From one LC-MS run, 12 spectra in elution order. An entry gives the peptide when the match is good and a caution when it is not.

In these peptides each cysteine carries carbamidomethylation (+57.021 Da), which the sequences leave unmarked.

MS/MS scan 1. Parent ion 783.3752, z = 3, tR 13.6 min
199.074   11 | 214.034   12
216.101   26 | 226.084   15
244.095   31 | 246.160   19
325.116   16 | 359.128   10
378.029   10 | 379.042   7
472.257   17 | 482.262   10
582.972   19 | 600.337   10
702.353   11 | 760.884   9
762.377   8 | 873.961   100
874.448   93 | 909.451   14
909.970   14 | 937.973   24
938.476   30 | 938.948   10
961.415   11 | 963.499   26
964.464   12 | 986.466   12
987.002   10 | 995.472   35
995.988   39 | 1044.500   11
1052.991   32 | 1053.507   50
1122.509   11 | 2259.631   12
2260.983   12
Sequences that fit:
1) NEDNGAPEN(+0.98)SVEKPHEKPEAR (moderate, 65%)
2) NEDN(+0.98)GAPENSVEKPHEKPEAR (very weak, 10%)
Identified fragments (best match):
216.101  a2
226.084  b2-H2O
244.095  b2
246.160  y2
359.128  b3
472.257  y4
482.262  y8^2
600.337  y5
874.448  y15^2
909.970  y16^2
938.476  y17^2
963.499  y8
986.466  y18-H2O^2
995.472  y18^2
1044.500  y19-NH3^2
1052.991  y19^2

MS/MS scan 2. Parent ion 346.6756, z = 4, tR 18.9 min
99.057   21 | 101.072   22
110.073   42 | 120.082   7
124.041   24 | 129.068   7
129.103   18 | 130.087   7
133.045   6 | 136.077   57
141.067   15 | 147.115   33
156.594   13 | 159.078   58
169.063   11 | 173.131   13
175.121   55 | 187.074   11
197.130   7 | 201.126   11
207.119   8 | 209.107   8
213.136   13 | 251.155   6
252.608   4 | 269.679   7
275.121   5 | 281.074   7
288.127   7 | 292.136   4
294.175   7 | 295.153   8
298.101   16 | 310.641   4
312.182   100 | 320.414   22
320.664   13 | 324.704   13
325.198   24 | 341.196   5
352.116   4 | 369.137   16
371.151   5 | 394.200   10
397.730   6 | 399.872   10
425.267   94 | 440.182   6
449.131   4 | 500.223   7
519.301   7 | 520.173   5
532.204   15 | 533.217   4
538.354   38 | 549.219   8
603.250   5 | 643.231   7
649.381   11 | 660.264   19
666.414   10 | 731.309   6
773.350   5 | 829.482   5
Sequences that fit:
1) DACHAYQIIHR (very strong, 99%)
Chemical formula: C59H90N20O17S; Precursor mass error: +15.8 ppm; Backbone bonds with an ion: 7 of 10
Identified fragments:
101.072  immonium Q
110.073  immonium H
133.045  immonium C(cam)
136.077  immonium Y
156.594  y2^2
159.078  a2
169.063  b2-H2O
175.121  y1
187.074  b2
209.107  HA internal
213.136  y3^2
251.155  IH internal
269.679  y4^2
295.153  y2-NH3
298.101  CH internal
312.182  y2
325.198  y5-NH3^2
369.137  ACH internal
399.872  y9^3
425.267  y3
532.204  CHAY internal
538.354  y4
649.381  y5-NH3
666.414  y5
829.482  y6

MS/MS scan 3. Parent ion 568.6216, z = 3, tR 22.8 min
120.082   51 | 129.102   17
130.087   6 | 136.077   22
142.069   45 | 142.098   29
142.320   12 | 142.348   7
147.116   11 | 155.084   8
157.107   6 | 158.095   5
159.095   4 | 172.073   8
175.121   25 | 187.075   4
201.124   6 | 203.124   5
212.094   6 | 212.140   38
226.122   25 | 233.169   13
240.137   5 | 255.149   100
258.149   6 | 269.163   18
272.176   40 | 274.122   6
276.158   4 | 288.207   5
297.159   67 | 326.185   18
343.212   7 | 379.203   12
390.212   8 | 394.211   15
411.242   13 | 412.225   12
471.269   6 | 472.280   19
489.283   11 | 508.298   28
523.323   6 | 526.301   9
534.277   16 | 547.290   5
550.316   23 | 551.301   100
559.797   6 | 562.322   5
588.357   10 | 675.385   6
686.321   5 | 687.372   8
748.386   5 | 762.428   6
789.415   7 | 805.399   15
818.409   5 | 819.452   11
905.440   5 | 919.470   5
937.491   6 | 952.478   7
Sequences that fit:
1) FLQHCVTMNTPVEK (strong, 90%)
Chemical formula: C74H118N20O22S2; Precursor mass error: +15.2 ppm; Backbone bonds with an ion: 7 of 13
Identified fragments:
120.082  immonium F
129.102  y1-H2O
130.087  y1-NH3
147.116  y1
233.169  a2
258.149  y2-H2O
276.158  y2
472.280  y4
686.321  b5
687.372  y6
818.409  y7
919.470  y8

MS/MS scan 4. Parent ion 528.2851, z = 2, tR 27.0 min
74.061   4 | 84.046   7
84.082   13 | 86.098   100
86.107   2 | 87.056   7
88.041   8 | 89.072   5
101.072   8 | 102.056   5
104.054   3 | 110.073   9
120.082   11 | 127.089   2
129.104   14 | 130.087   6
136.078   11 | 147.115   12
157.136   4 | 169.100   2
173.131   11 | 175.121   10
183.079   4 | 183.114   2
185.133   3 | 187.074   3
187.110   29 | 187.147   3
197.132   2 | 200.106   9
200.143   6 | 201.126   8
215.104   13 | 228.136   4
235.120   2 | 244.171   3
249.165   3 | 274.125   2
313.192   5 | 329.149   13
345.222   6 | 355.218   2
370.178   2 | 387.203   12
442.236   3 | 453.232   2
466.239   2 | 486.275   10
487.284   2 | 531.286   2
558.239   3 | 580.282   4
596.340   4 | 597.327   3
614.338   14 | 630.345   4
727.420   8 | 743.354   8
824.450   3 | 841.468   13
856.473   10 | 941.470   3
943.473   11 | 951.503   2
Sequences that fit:
1) DVNLQVPDR (very strong, 99%)
Chemical formula: C44H74N14O16; Precursor mass error: +14.1 ppm; Backbone bonds with an ion: 6 of 8
Identified fragments:
84.046  immonium Q-NH3
86.098  immonium L/I
87.056  immonium N
88.041  a1
101.072  immonium Q
175.121  y1
187.110  a2
197.132  VP internal
200.143  NL-CO internal
215.104  b2
228.136  NL internal
329.149  b3
370.178  y3-NH3
387.203  y3
442.236  b4
486.275  y4
614.338  y5
727.420  y6
824.450  y7-NH3
841.468  y7

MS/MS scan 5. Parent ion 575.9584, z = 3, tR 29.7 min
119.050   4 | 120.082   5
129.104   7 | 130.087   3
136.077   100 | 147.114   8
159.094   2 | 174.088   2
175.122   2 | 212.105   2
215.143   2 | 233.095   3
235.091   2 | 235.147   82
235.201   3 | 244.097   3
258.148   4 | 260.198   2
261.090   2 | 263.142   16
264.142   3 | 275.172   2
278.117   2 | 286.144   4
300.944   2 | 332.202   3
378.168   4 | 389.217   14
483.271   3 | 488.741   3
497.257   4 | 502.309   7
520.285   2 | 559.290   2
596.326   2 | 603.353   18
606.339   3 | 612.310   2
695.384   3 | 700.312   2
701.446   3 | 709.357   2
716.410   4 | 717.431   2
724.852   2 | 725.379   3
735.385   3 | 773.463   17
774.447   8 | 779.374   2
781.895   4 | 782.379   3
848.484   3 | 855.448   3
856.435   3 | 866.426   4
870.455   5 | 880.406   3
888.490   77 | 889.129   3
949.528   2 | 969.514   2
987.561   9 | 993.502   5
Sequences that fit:
1) YNENLVHMIEHAQK (strong, 95%)
Chemical formula: C75H116N22O23S; Precursor mass error: +13.3 ppm; Backbone bonds with an ion: 8 of 13
Identified fragments:
129.104  y1-H2O
130.087  y1-NH3
136.077  immonium Y
147.114  y1
258.148  y2-NH3
261.090  b2-NH3
275.172  y2
278.117  b2
483.271  y4
488.741  y8-NH3^2
497.257  y8^2
612.310  y5
781.895  y13^2
856.435  y7
993.502  y8

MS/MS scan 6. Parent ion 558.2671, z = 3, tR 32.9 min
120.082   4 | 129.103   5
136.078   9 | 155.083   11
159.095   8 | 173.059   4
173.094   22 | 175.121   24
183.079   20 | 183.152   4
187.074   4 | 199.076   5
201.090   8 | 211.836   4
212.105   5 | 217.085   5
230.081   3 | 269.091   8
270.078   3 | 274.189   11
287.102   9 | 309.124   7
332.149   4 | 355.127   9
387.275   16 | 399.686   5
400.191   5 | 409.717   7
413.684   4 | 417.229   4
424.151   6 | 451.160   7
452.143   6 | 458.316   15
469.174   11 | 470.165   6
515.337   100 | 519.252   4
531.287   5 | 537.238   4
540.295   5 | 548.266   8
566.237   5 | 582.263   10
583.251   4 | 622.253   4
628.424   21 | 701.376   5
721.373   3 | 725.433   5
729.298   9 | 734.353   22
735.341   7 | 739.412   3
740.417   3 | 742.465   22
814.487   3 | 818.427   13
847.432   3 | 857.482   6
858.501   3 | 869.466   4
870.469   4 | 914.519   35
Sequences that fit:
1) DQHGQYPIWMNQR (very strong, 99%)
Chemical formula: C73H105N23O21S; Precursor mass error: +13.1 ppm; Backbone bonds with an ion: 7 of 12
Identified fragments:
136.078  immonium Y
159.095  immonium W
175.121  y1
400.191  y3-NH3
413.684  b7^2
417.229  y3
548.266  y4
566.237  b5
729.298  b6
734.353  y5
847.432  y6

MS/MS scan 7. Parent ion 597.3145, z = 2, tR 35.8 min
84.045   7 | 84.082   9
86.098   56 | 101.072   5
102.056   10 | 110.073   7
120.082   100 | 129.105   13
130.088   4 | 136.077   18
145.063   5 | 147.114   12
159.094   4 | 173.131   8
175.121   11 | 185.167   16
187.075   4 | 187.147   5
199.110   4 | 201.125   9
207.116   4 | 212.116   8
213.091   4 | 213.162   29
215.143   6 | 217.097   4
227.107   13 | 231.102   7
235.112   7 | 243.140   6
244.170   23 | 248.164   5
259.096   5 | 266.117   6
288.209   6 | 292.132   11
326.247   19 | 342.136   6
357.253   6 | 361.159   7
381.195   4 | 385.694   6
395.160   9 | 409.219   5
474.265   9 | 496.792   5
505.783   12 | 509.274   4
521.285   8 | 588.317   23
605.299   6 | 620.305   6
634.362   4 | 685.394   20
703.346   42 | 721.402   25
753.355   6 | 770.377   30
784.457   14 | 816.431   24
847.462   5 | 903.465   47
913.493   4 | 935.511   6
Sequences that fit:
1) EETISIAMATK (strong, 85%)
Chemical formula: C50H88N12O19S; Precursor mass error: +11.3 ppm; Backbone bonds with an ion: 6 of 10
Identified fragments:
84.045  immonium E-H2O
84.082  immonium K-NH3
86.098  immonium L/I
102.056  a1
129.105  y1-H2O
130.088  y1-NH3
147.114  y1
231.102  a2
248.164  y2
259.096  b2
342.136  b3-H2O
521.285  y5
588.317  parent-H2O^2
634.362  y6
721.402  y7

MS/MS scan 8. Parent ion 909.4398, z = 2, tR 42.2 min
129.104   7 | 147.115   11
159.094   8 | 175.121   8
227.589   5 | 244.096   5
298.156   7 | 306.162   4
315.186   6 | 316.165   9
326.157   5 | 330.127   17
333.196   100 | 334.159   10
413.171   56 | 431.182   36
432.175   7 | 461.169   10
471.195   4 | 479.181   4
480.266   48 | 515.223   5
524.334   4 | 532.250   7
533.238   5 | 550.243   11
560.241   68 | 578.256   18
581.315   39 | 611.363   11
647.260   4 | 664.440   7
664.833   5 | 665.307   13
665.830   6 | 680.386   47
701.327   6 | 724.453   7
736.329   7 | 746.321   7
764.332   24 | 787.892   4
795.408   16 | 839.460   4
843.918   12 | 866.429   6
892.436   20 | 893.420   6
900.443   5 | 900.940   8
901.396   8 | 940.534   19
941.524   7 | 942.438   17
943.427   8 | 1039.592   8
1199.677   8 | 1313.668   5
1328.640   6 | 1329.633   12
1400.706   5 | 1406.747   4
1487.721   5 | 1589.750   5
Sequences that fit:
1) DGASSSNCVTDISHLVR (strong, 90%)
Chemical formula: C72H120N24O29S; Precursor mass error: +15.2 ppm; Backbone bonds with an ion: 11 of 16
Identified fragments:
175.121  y1
244.096  b3
524.334  y4
611.363  y5
724.453  y6
764.332  b15-NH3^2
787.892  y14^2
839.460  y7
900.443  parent-H2O^2
900.940  parent-H2O^2 13C
940.534  y8
1039.592  y9
1313.668  y11
1400.706  y12
1487.721  y13

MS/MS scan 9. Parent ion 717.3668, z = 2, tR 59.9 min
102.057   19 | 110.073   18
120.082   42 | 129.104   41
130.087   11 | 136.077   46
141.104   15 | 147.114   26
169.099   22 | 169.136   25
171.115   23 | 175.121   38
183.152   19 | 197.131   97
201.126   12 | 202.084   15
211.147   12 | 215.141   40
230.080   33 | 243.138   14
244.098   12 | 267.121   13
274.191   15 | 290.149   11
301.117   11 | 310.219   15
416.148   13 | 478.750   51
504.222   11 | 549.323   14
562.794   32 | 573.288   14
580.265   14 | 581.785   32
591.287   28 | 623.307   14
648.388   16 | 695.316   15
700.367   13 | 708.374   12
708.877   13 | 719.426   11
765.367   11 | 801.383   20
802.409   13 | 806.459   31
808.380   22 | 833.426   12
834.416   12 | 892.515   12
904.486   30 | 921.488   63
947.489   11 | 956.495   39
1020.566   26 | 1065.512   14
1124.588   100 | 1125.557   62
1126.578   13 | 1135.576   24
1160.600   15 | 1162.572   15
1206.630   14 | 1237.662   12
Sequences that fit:
1) IGTPGTVLDWCSK (moderate, 80%)
Identified fragments:
129.104  y1-H2O
130.087  y1-NH3
147.114  y1
171.115  b2
580.265  y4
581.785  y10^2
623.307  y11-H2O^2
708.374  parent-H2O^2
708.877  parent-H2O^2 13C
808.380  y6
1065.512  y9
1162.572  y10

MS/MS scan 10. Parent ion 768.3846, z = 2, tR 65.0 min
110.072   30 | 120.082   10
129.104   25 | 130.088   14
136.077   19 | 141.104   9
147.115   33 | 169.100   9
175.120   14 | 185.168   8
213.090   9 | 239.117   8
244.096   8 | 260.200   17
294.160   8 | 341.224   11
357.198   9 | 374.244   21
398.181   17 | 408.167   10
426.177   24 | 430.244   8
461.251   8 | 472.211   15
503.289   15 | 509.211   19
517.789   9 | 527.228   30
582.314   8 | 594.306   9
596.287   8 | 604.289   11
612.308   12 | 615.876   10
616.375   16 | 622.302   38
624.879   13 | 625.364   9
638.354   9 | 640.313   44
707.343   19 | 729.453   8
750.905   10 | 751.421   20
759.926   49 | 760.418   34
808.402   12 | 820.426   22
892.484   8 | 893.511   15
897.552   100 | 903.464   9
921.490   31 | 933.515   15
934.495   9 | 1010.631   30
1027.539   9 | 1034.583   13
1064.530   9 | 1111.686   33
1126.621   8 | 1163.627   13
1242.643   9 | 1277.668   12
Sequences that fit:
1) DVQEMILSSATADR (moderate, 80%)
Identified fragments:
175.120  y1
472.211  b4
707.343  y7
820.426  y8
933.515  y9

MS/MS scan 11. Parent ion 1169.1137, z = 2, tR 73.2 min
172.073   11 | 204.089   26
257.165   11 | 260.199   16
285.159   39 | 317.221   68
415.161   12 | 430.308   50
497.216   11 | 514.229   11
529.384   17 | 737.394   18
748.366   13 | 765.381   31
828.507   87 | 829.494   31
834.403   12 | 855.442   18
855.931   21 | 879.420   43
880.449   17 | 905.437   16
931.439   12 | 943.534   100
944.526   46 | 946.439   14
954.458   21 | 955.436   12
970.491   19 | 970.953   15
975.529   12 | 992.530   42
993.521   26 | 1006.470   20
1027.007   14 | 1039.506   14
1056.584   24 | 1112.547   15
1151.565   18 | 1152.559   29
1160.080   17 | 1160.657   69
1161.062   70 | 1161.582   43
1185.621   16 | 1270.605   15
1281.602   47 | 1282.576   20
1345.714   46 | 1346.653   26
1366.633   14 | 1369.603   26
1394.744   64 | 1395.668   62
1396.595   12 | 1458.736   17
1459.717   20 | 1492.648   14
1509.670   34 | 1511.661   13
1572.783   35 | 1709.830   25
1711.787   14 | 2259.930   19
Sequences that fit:
1) NGLLTEHNICEIN(+0.98)GQNVIGLK (strong, 90%)
Chemical formula: C99H165N29O34S; Precursor mass error: +14.3 ppm; Backbone bonds with an ion: 15 of 20
Identified fragments:
172.073  b2
257.165  a3
260.199  y2
285.159  b3
317.221  y3
415.161  N(+0.98)GQN internal
430.308  y4
529.384  y5
748.366  b7-NH3
765.381  b7
828.507  y8
855.442  y15^2
879.420  b8
943.534  y9
954.458  b17^2
970.491  y17^2
992.530  b9
1027.007  y18^2
1039.506  b19^2
1056.584  y10
1152.559  b10
1160.080  parent-H2O^2
1281.602  b11
1345.714  y12
1458.736  y13
1492.648  b13-NH3
1572.783  y14
1709.830  y15

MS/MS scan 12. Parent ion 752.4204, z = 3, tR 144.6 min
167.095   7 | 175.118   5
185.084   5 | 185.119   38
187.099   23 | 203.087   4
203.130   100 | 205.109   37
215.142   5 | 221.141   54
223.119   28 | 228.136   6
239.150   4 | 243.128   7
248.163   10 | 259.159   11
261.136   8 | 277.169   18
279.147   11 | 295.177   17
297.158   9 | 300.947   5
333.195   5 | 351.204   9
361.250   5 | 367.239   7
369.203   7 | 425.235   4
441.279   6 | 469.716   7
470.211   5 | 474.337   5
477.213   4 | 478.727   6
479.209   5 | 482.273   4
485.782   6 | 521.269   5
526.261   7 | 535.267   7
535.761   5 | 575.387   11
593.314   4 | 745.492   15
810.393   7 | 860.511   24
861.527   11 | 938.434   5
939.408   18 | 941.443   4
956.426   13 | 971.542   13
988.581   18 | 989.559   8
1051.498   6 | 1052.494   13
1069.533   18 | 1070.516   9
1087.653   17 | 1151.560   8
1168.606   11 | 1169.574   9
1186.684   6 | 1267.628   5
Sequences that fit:
1) QLN(+0.98)HFWEIVVQDGITLITK (strong, 95%)
Chemical formula: C105H163N25O30; Precursor mass error: +17.5 ppm; Backbone bonds with an ion: 10 of 18
Identified fragments:
248.163  y2
361.250  y3
441.279  EIVV internal
469.716  b7-H2O^2
470.211  b7-NH3^2
474.337  y4
477.213  b4-NH3
478.727  b7^2
485.782  y9-H2O^2
526.261  b8-H2O^2
535.267  b8^2
575.387  y5
745.492  y7
860.511  y8
938.434  b7-H2O
939.408  b7-NH3
956.426  b7
971.542  y9-NH3
988.581  y9
1051.498  b8-H2O
1052.494  b8-NH3
1069.533  b8
1087.653  y10
1151.560  b9-NH3
1168.606  b9

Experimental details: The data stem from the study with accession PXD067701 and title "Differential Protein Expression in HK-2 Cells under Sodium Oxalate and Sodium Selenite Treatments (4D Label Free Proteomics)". Biological source: Homo sapiens. Cleavage enzyme: trypsin. Which instrument and fragmentation? Q Exactive and HCD.